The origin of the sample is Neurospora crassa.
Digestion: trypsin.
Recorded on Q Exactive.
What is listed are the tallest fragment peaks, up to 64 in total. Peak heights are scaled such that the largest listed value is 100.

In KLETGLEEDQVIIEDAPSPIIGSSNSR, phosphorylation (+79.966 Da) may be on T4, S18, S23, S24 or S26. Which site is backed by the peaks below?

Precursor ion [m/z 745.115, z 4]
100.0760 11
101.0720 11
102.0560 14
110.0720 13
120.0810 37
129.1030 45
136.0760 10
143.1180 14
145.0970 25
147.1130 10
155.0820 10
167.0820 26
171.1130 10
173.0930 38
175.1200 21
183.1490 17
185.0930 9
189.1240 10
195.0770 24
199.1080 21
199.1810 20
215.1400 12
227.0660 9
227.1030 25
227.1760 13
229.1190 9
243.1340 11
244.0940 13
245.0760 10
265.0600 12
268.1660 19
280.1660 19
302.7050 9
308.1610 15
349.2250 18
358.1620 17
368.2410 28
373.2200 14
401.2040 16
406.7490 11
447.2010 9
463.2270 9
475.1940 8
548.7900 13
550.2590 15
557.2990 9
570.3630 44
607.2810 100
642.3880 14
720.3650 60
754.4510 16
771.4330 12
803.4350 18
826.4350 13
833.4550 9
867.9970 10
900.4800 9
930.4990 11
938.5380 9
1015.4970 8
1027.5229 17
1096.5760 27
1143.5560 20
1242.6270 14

It sits on S18: KLETGLEEDQVIIEDAPS[Phospho]PIIGSSNSR. Checked against y5 at 550.2590, y6 at 607.2810 and y7 at 720.3650: S18 fits, no fit for S23. On the basis of y5 at 550.2590, y6 at 607.2810 and y7 at 720.3650, the site that fits is S18, not S24. A modification at S18 accounts for y5 at 550.2590, y6 at 607.2810 and y7 at 720.3650, whereas one at S26 does not.

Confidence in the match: 99%
Explained peaks:
m/z 175.12: y1 +R
m/z 463.23: y4 +SNS
m/z 550.26: y5 +S
m/z 607.28: y6 +G
m/z 720.37: y7 +I
m/z 833.46: y8 +I
m/z 930.50: y9 +P
m/z 642.39: b6
m/z 771.43: b7 +E
m/z 900.48: b8 +E
m/z 1015.50: b9 +D
m/z 1143.56: b10 +Q
m/z 1242.63: b11 +V
m/z 1096.58: y11-H3PO4
m/z 548.79: y11-H3PO4++
m/z 358.16: internal IED
m/z 401.20: internal LETG
m/z 475.19: internal PS[Phospho]PI
m/z 101.07: imm Q
m/z 102.06: imm E